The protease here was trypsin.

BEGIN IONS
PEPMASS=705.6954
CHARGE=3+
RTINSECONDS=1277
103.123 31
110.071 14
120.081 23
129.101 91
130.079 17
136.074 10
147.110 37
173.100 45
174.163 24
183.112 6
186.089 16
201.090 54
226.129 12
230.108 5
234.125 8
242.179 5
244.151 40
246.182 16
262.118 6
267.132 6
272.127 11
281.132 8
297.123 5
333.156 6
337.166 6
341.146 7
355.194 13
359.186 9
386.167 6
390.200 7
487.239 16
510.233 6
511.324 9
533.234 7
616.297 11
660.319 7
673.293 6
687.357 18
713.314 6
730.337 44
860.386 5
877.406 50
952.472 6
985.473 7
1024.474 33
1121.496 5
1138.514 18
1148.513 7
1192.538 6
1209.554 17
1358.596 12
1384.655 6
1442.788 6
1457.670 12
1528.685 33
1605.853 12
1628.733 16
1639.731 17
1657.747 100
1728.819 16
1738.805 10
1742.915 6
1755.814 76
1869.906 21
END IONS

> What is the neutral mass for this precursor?
Neutral mass = 3 × (m/z − 1.00728) = 2114.064 Da.

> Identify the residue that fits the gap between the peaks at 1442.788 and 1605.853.
The spacing of 163.065 matches tyrosine (Y), whose residue mass is 163.063.

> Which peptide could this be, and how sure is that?
KDEHYAIDRDDVAEVIVK (0.99)

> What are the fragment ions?
b14 at 1657.747, y1-H2O at 129.101, y1 at 147.110, b16 at 1869.906, b14-H2O at 1639.731, y2 at 246.182, imm. H at 110.071, y14 at 1605.853, b11 at 1358.596, b12 at 1457.670, imm. Y at 136.074, b15-H2O at 1738.805, y17-NH3^2 at 985.473, y15 at 1742.915, y13 at 1442.788, b4 at 510.233, b5 at 673.293
Likely also present: AEANFFNEDQPK (2+), giving b3 at 272.127, b4 at 386.167, b5 at 533.234, y5 at 616.297, y6 at 730.337, y7 at 877.406, y8 at 1024.474, y9 at 1138.514, y10 at 1209.554